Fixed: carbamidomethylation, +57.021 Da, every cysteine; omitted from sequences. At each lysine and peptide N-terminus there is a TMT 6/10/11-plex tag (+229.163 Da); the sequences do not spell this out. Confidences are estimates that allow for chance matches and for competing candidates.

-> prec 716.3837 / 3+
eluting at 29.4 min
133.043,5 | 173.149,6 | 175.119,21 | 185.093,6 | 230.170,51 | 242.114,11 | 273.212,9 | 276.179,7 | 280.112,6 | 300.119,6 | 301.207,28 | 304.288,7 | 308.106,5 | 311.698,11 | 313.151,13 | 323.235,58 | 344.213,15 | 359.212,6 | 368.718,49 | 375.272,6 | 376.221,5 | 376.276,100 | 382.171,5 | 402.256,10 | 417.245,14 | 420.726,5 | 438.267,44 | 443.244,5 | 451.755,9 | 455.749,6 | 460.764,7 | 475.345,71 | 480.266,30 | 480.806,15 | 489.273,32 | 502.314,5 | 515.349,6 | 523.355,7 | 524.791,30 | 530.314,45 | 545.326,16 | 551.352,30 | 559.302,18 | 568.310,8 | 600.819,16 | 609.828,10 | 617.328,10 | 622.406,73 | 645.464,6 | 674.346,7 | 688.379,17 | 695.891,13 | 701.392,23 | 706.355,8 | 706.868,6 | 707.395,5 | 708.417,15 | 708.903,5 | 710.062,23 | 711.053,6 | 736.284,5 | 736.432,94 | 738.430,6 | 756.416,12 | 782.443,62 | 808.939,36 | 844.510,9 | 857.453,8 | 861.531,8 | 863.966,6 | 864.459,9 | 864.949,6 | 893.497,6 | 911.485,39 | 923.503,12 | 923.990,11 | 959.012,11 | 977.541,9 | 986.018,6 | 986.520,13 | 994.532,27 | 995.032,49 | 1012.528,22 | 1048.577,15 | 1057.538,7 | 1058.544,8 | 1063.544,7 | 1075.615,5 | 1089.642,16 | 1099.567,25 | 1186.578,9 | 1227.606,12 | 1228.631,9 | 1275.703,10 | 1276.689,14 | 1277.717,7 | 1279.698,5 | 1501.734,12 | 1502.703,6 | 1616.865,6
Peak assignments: 376.276 is y1; 475.345 is y2; 622.406 is y3; 782.443 is y4; 911.485 is y5; 1012.528 is y6; 1099.567 is y7; 706.355 is y11²⁺; 301.207 is b1; 438.267 is b2; 551.352 is b3; 276.179 is b3²⁺; 311.698 is b4²⁺; 736.432 is b5; 368.718 is b5²⁺; 417.245 is b6²⁺; 460.764 is b7²⁺; 977.541 is b8; 489.273 is b8²⁺; 1048.577 is b9; 524.791 is b9²⁺; 568.310 is b10²⁺; 994.532 is y6-H2O; 451.755 is b7-H2O²⁺; 480.266 is b8-H2O²⁺; 559.302 is b10-H2O²⁺; 609.828 is b11-H2O²⁺; 674.346 is b12-H2O²⁺; 273.212 is a1; 523.355 is a3; 185.093 is int(PS); 242.114 is int(PSG); 280.112 is int(CF-CO); 308.106 is int(CF); 313.151 is int(PSGA); 133.043 is imm C(cam); 230.170 is intact tag
Ranking:
1. AHIANPSGASTECFVK - 0.99
Modified residues: only the fixed ones; Precursor mass error: +2.1 ppm; Share of listed intensity explained: 57%; Bonds covered: 15 of 15; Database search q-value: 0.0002; Source protein: Filamin B (Flnb, A0A0G2JXT8); Taxon: Rattus norvegicus
Likely also present: ATQPETAEEVTDLKR (3+), giving 175.119 is y1; 402.256 is b2; 530.314 is b3; 645.464 is y3; 857.453 is b6; 861.531 is y5; 1057.538 is b8; 1089.642 is y7; 1186.578 is b9; 1501.734 is b12; 1616.865 is y12

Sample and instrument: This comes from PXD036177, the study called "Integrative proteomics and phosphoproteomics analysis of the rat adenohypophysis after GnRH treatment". The sample analysed here came from Rattus norvegicus. Recorded for this sample: material: adenohypophysis; multiplexed conditions: negative control and GnRH (gonadorelin) treated. Protein digestion was performed with trypsin. Acquired on Q Exactive HF with HCD.